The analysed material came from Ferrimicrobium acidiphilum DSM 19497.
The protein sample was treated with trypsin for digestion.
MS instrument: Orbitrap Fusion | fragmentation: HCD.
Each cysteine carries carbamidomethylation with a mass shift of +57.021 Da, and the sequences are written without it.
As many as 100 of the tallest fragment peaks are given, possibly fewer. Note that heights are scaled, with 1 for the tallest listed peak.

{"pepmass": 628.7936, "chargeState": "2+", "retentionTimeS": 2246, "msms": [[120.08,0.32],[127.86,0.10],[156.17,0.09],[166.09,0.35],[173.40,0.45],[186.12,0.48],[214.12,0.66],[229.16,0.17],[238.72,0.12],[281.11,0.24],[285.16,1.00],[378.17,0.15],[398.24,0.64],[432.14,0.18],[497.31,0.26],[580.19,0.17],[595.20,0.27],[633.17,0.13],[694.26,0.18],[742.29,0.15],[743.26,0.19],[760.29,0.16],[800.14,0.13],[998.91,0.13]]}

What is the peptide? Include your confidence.
1) NVAIVYDSNDF	very high, 99%

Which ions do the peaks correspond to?
166.09 is y1; 281.11 is y2; 760.29 is y6; 214.12 is b2; 285.16 is b3; 398.24 is b4; 497.31 is b5; 580.19 is y5-NH3; 743.26 is y6-NH3; 186.12 is a2; 378.17 is internal-VYD; 432.14 is internal-DSND; 120.08 is imm F

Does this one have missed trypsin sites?
No site was missed.

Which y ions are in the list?
y1, y2 and y6.

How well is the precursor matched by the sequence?
Theoretical m/z 628.7933; mass error +0.4 ppm.

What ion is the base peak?
At m/z 285.16: b3, corresponding to the first 3 residues (NVA), charge 1+.